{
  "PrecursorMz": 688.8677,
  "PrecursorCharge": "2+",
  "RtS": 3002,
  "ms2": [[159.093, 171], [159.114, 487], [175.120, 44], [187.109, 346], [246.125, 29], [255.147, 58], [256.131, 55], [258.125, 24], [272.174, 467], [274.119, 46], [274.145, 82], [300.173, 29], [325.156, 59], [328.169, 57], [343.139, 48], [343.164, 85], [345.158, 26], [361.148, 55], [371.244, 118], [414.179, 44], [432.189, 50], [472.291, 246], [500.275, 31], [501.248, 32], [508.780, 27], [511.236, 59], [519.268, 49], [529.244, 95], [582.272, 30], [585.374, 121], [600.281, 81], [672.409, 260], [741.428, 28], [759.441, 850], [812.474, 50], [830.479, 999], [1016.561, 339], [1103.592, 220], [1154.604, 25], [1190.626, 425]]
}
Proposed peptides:
- SVSSWASSITVPR 99%
Chemical formula: C60H97N17O20
Precursor mass error: +8.2 ppm
Matched intensity: 92%
From protein: Protein FAM161B (FAM161B, Q96MY7)
Location: 161-173
Neutral mass: 1375.721 Da
Residues the ladder does not order: S1-V2
Interpreted peaks: imm(W) (159.093), a2 (159.114), y1 (175.120), b2 (187.109), internal-SW-CO (246.125), y2-NH3 (255.147), b3-H2O (256.131), internal-WA (258.125), y2 (272.174), internal-SW (274.119), b3 (274.145), b4-H2O (343.164), internal-SWA (345.158), y3 (371.244), internal-SSWA (432.189), y4 (472.291), y9-NH3++ (500.275), y9++ (508.780), b5-H2O (529.244), y5 (585.374), b6-H2O (600.281), y6 (672.409), y7-H2O (741.428), y7 (759.441), y8-H2O (812.474), y8 (830.479), y9 (1016.561), y10 (1103.592), y11 (1190.626)

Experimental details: In terms of species, the sample is from Homo sapiens. Proteins were proteolysed with trypsin. These are HCD spectra.